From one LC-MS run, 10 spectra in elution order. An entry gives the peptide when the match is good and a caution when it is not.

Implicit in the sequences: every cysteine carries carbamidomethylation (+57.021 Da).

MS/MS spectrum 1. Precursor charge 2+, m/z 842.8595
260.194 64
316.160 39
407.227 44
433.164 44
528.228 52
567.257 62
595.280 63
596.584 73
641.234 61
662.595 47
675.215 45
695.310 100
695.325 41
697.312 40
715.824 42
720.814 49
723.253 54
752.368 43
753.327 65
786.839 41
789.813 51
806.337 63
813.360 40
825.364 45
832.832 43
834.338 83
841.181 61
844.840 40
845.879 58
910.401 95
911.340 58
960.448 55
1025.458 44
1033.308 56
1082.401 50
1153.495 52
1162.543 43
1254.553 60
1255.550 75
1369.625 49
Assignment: GTCITQNSQQCM(+15.99)LK
Probability correct: 60%
Assignments:
260.194 64 y2
316.160 39 ?
407.227 44 y3
433.164 44 ?
528.228 52 ?
567.257 62 y4
595.280 63 ?
596.584 73 ?
641.234 61 ?
662.595 47 ?
675.215 45 ?
695.310 100 y5
695.325 41 ?
697.312 40 ?
715.824 42 ?
720.814 49 ?
723.253 54 ?
752.368 43 ?
753.327 65 ?
786.839 41 ?
789.813 51 ?
806.337 63 y6-NH3
813.360 40 ?
825.364 45 ?
832.832 43 ?
834.338 83 ?
841.181 61 ?
844.840 40 ?
845.879 58 ?
910.401 95 y7
911.340 58 ?
960.448 55 y8-CH4SO
1025.458 44 ?
1033.308 56 ?
1082.401 50 ?
1153.495 52 ?
1162.543 43 ?
1254.553 60 ?
1255.550 75 ?
1369.625 49 ?

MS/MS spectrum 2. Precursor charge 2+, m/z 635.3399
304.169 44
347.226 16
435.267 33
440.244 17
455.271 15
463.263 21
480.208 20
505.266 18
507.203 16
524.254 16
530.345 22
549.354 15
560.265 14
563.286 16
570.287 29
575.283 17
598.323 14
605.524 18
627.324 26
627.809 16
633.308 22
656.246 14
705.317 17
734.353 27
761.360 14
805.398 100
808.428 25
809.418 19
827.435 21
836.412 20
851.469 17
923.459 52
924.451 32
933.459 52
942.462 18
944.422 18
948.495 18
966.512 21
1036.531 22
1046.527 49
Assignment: HALIIYD(-18.01)DLSK
Probability correct: 70%
Lower-ranked matches: HALIIYDD(-18.01)LSK (10%)
Same sequence; the site is what is uncertain.
Assignments under the best match:
304.169 44 ?
347.226 16 y3
435.267 33 b4
440.244 17 ?
455.271 15 ?
463.263 21 ?
480.208 20 ?
505.266 18 ?
507.203 16 ?
524.254 16 ?
530.345 22 b5-H2O
549.354 15 ?
560.265 14 ?
563.286 16 ?
570.287 29 ?
575.283 17 ?
598.323 14 ?
605.524 18 ?
627.324 26 ?
627.809 16 ?
633.308 22 ?
656.246 14 ?
705.317 17 ?
734.353 27 ?
761.360 14 ?
805.398 100 ?
808.428 25 b7
809.418 19 ?
827.435 21 ?
836.412 20 ?
851.469 17 ?
923.459 52 b8
924.451 32 ?
933.459 52 ?
942.462 18 ?
944.422 18 ?
948.495 18 y8
966.512 21 ?
1036.531 22 b9
1046.527 49 ?

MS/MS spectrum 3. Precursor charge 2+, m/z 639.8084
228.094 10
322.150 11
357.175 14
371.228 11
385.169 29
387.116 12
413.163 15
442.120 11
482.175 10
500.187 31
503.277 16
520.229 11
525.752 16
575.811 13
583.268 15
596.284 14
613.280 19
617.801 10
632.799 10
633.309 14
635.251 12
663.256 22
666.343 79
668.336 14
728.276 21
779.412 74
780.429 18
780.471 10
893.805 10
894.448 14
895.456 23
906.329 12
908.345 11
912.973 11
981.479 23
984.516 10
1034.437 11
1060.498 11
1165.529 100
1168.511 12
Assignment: LDS(-18.01)SDIYNELK
Probability correct: 65%
Lower-ranked matches: LD(-18.01)SSDIYNELK (20%)
Same sequence; the site is what is uncertain.
Assignments under the best match:
228.094 10 ?
322.150 11 ?
357.175 14 a4
371.228 11 y3-H2O
385.169 29 b4
387.116 12 ?
413.163 15 ?
442.120 11 ?
482.175 10 ?
500.187 31 b5
503.277 16 y4
520.229 11 ?
525.752 16 y9(2+)
575.811 13 ?
583.268 15 y10(2+)
596.284 14 ?
613.280 19 b6
617.801 10 ?
632.799 10 ?
633.309 14 ?
635.251 12 ?
663.256 22 ?
666.343 79 y5
668.336 14 ?
728.276 21 ?
779.412 74 ?
780.429 18 ?
780.471 10 ?
893.805 10 ?
894.448 14 y7
895.456 23 ?
906.329 12 ?
908.345 11 ?
912.973 11 ?
981.479 23 y8
984.516 10 ?
1034.437 11 ?
1060.498 11 ?
1165.529 100 y10
1168.511 12 ?

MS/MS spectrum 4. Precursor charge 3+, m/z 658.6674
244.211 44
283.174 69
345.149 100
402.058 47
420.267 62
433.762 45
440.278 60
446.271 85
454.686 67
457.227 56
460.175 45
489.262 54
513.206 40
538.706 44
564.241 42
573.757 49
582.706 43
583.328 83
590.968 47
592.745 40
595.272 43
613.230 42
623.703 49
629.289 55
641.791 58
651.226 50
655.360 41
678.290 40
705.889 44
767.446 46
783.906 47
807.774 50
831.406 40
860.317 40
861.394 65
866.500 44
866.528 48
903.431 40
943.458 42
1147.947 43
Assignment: QGGFSSTQDTVVALHALSR
Probability correct: 90%
Share of listed intensity explained: 26%
Peptide ends: one end was not made by the enzyme
Assignments:
244.211 44 ?
283.174 69 ?
345.149 100 ?
402.058 47 ?
420.267 62 ?
433.762 45 y8(2+)
440.278 60 ?
446.271 85 y4
454.686 67 ?
457.227 56 ?
460.175 45 b5-NH3
489.262 54 ?
513.206 40 ?
538.706 44 ?
564.241 42 b6
573.757 49 ?
582.706 43 ?
583.328 83 y5
590.968 47 ?
592.745 40 ?
595.272 43 ?
613.230 42 ?
623.703 49 ?
629.289 55 ?
641.791 58 ?
651.226 50 ?
655.360 41 y12(2+)
678.290 40 ?
705.889 44 y13(2+)
767.446 46 y7
783.906 47 y15-H2O(2+)
807.774 50 ?
831.406 40 ?
860.317 40 ?
861.394 65 ?
866.500 44 ?
866.528 48 y8
903.431 40 ?
943.458 42 ?
1147.947 43 ?

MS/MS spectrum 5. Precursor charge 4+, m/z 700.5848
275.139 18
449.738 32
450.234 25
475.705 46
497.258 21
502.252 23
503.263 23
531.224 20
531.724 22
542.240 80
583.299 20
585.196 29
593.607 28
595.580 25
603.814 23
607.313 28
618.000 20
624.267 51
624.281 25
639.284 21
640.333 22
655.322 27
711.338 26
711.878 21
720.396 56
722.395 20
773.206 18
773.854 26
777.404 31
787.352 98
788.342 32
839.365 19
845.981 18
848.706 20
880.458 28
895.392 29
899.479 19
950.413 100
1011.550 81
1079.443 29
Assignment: YKPSHLATLPESLDPAEYDT(-18.01)SPETR
Probability correct: 15%
Lower-ranked matches: YKPSHLATLPESLDPAEYDTS(-18.01)PETR (10%); YKPSHLATLPESLDPAEYD(-18.01)TSPETR (10%)
Same sequence; the site is what is uncertain.
Assignments under the best match:
275.139 18 b2-NH3
449.738 32 b8(2+)
450.234 25 ?
475.705 46 y8(2+)
497.258 21 ?
502.252 23 y4
503.263 23 ?
531.224 20 y9-H2O(2+)
531.724 22 y9-NH3(2+)
542.240 80 internal PESLD
583.299 20 ?
585.196 29 ?
593.607 28 ?
595.580 25 ?
603.814 23 ?
607.313 28 internal PSHLAT
618.000 20 ?
624.267 51 ?
624.281 25 y11(2+)
639.284 21 ?
640.333 22 ?
655.322 27 ?
711.338 26 ?
711.878 21 ?
720.396 56 ?
722.395 20 ?
773.206 18 ?
773.854 26 ?
777.404 31 ?
787.352 98 y7
788.342 32 ?
839.365 19 ?
845.981 18 ?
848.706 20 ?
880.458 28 b8-H2O
895.392 29 ?
899.479 19 ?
950.413 100 y8
1011.550 81 b9
1079.443 29 y9

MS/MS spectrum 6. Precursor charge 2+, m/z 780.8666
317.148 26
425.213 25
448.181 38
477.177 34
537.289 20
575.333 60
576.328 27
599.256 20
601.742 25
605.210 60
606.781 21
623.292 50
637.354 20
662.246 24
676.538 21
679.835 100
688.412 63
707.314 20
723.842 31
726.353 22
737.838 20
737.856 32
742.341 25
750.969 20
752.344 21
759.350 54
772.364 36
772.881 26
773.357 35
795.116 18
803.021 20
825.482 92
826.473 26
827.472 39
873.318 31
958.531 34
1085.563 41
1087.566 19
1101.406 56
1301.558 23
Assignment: SDLCEMHIDTVLK
Probability correct: 99%
Share of listed intensity explained: 42%
Peptide ends: one end was not made by the enzyme
Assignments:
317.148 26 ?
425.213 25 ?
448.181 38 ?
477.177 34 ?
537.289 20 ?
575.333 60 y5
576.328 27 ?
599.256 20 ?
601.742 25 b10(2+)
605.210 60 b5
606.781 21 ?
623.292 50 y10(2+)
637.354 20 ?
662.246 24 ?
676.538 21 ?
679.835 100 y11(2+)
688.412 63 y6
707.314 20 ?
723.842 31 ?
726.353 22 ?
737.838 20 ?
737.856 32 ?
742.341 25 ?
750.969 20 ?
752.344 21 ?
759.350 54 ?
772.364 36 precursor-NH3(2+)
772.881 26 ?
773.357 35 ?
795.116 18 ?
803.021 20 ?
825.482 92 y7
826.473 26 ?
827.472 39 ?
873.318 31 b7
958.531 34 ?
1085.563 41 y9
1087.566 19 ?
1101.406 56 ?
1301.558 23 b11

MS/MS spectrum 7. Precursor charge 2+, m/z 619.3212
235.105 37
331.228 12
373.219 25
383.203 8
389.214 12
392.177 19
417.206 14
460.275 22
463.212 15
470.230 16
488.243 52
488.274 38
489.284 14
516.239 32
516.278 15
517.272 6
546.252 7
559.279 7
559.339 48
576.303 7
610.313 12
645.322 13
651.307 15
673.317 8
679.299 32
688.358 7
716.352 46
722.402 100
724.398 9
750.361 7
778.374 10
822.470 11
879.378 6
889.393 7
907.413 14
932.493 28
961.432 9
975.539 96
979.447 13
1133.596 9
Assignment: DFAT(-18.01)VYVEAIK
Probability correct: 85%
Share of listed intensity explained: 67%
Assignments:
235.105 37 a2
331.228 12 y3
373.219 25 ?
383.203 8 ?
389.214 12 ?
392.177 19 internal YVE
417.206 14 internal AT(-18.01)VY
460.275 22 y4
463.212 15 internal YVEA
470.230 16 ?
488.243 52 a5
488.274 38 y9(2+)
489.284 14 ?
516.239 32 b5
516.278 15 ?
517.272 6 ?
546.252 7 ?
559.279 7 ?
559.339 48 y5
576.303 7 ?
610.313 12 precursor-H2O(2+)
645.322 13 ?
651.307 15 a6
673.317 8 ?
679.299 32 b6
688.358 7 ?
716.352 46 ?
722.402 100 y6
724.398 9 ?
750.361 7 ?
778.374 10 b7
822.470 11 ?
879.378 6 ?
889.393 7 b8-H2O
907.413 14 b8
932.493 28 ?
961.432 9 ?
975.539 96 y9
979.447 13 ?
1133.596 9 ?

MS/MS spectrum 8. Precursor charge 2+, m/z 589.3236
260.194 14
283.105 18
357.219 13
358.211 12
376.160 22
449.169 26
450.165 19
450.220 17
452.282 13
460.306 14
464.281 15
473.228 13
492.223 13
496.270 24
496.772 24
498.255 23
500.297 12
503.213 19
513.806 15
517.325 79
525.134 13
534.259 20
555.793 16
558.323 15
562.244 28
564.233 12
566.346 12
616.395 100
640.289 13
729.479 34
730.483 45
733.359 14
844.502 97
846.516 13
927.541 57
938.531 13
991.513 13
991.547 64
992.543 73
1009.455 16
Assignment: SVM(+15.99)DLVGSILK
Probability correct: 99%
Share of listed intensity explained: 60%
Peptide ends: one end was not made by the enzyme
Assignments:
260.194 14 y2
283.105 18 ?
357.219 13 ?
358.211 12 ?
376.160 22 ?
449.169 26 b4
450.165 19 ?
450.220 17 ?
452.282 13 ?
460.306 14 y4
464.281 15 ?
473.228 13 ?
492.223 13 ?
496.270 24 y9(2+)
496.772 24 y9(2+) isotope
498.255 23 ?
500.297 12 y5-NH3
503.213 19 ?
513.806 15 ?
517.325 79 y5
525.134 13 ?
534.259 20 ?
555.793 16 ?
558.323 15 ?
562.244 28 b5
564.233 12 ?
566.346 12 ?
616.395 100 y6
640.289 13 ?
729.479 34 y7
730.483 45 ?
733.359 14 ?
844.502 97 y8
846.516 13 ?
927.541 57 y9-CH4SO
938.531 13 ?
991.513 13 ?
991.547 64 y9
992.543 73 y9 isotope
1009.455 16 ?

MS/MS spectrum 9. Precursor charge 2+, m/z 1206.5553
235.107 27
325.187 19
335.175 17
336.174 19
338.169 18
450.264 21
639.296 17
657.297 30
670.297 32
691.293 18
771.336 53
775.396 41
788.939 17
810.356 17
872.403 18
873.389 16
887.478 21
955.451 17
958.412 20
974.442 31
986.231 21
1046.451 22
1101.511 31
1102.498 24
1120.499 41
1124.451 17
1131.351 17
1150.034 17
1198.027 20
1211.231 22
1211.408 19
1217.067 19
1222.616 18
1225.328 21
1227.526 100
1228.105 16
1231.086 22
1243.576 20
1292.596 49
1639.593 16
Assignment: NPISEETTTFPTGDFTPEIGMK
Probability correct: 75%
Assignments:
235.107 27 ?
325.187 19 b3
335.175 17 y3
336.174 19 ?
338.169 18 ?
450.264 21 ?
639.296 17 ?
657.297 30 ?
670.297 32 b6
691.293 18 ?
771.336 53 b7
775.396 41 y7
788.939 17 ?
810.356 17 ?
872.403 18 b8
873.389 16 ?
887.478 21 ?
955.451 17 b9-H2O
958.412 20 ?
974.442 31 ?
986.231 21 ?
1046.451 22 ?
1101.511 31 ?
1102.498 24 b10-H2O
1120.499 41 b10
1124.451 17 ?
1131.351 17 ?
1150.034 17 ?
1198.027 20 precursor-NH3(2+)
1211.231 22 ?
1211.408 19 ?
1217.067 19 ?
1222.616 18 ?
1225.328 21 ?
1227.526 100 ?
1228.105 16 ?
1231.086 22 ?
1243.576 20 ?
1292.596 49 y12
1639.593 16 ?

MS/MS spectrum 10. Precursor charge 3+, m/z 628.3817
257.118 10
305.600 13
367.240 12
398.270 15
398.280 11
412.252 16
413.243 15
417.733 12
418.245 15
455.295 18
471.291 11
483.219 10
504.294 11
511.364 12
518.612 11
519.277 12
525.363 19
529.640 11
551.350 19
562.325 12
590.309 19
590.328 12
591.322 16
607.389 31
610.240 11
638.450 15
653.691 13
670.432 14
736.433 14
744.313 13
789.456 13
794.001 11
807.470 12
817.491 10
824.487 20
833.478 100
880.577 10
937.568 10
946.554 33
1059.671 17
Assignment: GAGAIGLLK(+43.01)ILPEIIHPK
Probability correct: 35%
Assignments:
257.118 10 b4
305.600 13 ?
367.240 12 ?
398.270 15 internal LLK(+43.01)
398.280 11 ?
412.252 16 ?
413.243 15 ?
417.733 12 ?
418.245 15 ?
455.295 18 internal GLLK(+43.01)
471.291 11 ?
483.219 10 ?
504.294 11 ?
511.364 12 ?
518.612 11 ?
519.277 12 ?
525.363 19 ?
529.640 11 ?
551.350 19 ?
562.325 12 ?
590.309 19 ?
590.328 12 ?
591.322 16 ?
607.389 31 y5
610.240 11 ?
638.450 15 ?
653.691 13 ?
670.432 14 ?
736.433 14 y6
744.313 13 ?
789.456 13 ?
794.001 11 ?
807.470 12 b9-NH3
817.491 10 ?
824.487 20 b9
833.478 100 y7
880.577 10 ?
937.568 10 b10
946.554 33 y8
1059.671 17 y9

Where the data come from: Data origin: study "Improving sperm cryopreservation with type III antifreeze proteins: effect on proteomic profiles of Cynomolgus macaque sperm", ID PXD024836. Sample details: organism: Macaca fascicularis; material: sperm. Peptides were produced with trypsin as the protease. These spectra were measured on timsTOF Pro.